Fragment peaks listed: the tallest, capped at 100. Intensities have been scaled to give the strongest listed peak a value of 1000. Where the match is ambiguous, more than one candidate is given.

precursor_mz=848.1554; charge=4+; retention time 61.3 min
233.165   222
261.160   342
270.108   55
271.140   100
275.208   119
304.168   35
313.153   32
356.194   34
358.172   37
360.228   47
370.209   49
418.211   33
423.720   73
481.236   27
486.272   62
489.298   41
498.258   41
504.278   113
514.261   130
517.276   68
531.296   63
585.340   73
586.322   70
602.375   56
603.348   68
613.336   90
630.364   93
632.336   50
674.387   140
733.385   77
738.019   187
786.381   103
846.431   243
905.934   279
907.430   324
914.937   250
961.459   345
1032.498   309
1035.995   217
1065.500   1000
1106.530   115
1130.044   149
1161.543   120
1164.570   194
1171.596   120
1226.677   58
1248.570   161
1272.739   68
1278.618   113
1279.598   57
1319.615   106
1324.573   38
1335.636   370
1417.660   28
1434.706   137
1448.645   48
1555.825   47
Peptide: EMNEFIHREQNSLSLLEASEADGDAVNDKK
Probability: 0.90
PTMs: none
Chemical formula: C141H225N41O54S
Theoretical neutral mass: 3388.5841 Da
Error: +2.5 ppm
Cleavages seen: 12 of 29
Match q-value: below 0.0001
Stretches of unproven order: E1-L15, G23-D24, N27-D28
Matched peaks:
233.165: FI-CO internal
261.160: FI internal
275.208: y2
358.172: NDK internal
423.720: y8^2
481.236: y9^2
486.272: y4-H2O
504.278: y4
585.340: y5-H2O
586.322: y5-NH3
603.348: y5
674.387: y6
846.431: y8
905.934: b15-H2O^2
914.937: b15^2
961.459: y9
1032.498: y10
1035.995: b17^2
1106.530: b19-NH3^2
1161.543: y11
1248.570: y12
1319.615: y13
1434.706: y26-H2O^2
1448.645: y14

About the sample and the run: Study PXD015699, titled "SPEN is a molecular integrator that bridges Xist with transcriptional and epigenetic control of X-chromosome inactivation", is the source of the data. Sample origin: Mus musculus. The sample: material: nuclear extract; extract: GFP-trap immunoprecipitate. The protease used was trypsin. The mass spectrometer used was Q Exactive HF-X, with HCD as the fragmentation method.